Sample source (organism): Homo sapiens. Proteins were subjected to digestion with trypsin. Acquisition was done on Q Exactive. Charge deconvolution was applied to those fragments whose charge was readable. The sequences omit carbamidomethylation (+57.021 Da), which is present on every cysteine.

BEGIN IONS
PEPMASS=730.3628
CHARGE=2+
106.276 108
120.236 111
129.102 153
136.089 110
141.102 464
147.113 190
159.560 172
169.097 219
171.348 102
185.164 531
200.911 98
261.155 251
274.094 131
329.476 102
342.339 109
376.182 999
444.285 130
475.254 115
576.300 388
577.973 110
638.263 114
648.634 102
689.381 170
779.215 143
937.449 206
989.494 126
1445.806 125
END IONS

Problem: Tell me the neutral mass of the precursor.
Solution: Applying (m/z − 1.00728) × 2 yields 1458.711 Da.

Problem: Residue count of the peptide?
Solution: 14 residues in total.

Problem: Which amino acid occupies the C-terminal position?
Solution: Lysine (K).

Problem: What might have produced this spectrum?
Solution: {"APSSQNWLTVN[Deamidated]GGK": "confident"}

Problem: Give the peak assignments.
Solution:
147.113 → y1
261.155 → y3
376.182 → y4
475.254 → y5
576.300 → y6
689.381 → y7
169.097 → b2
129.102 → y1-18
141.102 → a2